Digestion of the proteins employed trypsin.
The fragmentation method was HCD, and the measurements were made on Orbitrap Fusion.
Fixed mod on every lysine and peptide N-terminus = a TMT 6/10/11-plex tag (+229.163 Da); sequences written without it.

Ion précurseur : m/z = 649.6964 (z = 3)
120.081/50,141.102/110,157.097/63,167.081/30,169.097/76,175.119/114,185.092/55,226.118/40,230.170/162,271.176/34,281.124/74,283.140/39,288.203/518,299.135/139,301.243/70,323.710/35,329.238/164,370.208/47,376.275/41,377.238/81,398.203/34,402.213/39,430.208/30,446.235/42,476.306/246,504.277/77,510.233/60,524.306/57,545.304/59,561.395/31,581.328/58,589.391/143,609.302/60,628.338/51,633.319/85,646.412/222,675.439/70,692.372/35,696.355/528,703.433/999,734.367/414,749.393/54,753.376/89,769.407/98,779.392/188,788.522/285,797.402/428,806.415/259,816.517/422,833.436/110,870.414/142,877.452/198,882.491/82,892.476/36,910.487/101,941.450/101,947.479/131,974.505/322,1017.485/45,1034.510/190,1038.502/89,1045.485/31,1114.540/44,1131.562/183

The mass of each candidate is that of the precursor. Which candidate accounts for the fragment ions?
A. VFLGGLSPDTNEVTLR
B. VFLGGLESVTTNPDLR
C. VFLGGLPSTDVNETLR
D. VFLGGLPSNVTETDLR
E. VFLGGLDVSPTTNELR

VFLGGLPSNVTETDLR, choice D. For the b and y ions, the match counts are 10 for A, 9 for B, 11 for C, 15 for D and 9 for E.

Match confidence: high, 99%
Explained peaks: 120.08 imm F | 157.10 internal PS-CO | 167.08 internal PS-H2O | 175.12 y1 | 185.09 internal PS | 230.17 cleaved tag | 271.18 y2-NH3 | 281.12 internal PSN-H2O | 288.20 y2 | 299.14 internal PSN | 301.24 a1 | 329.24 b1 | 398.20 internal PSNV | 476.31 b2 | 504.28 y4 | 561.40 a3 | 589.39 b3 | 633.32 y5 | 646.41 b4 | 675.44 a5 | 703.43 b5 | 734.37 y6 | 788.52 a6 | 816.52 b6 | 833.44 y7 | 947.48 y8 | 1017.49 y9-NH3 | 1034.51 y9 | 1114.54 y10-NH3 | 1131.56 y10
Another precursor seems to contribute: FFGDTIPAGGFVSM[Oxidation]TR (3+, m/z 650.00): 510.23 y4 | 524.31 b2 | 581.33 b3 | 609.30 y5 | 696.36 b4 | 797.40 b5 | 870.41 y8 | 910.49 b6 | 941.45 y9 | 1038.50 y10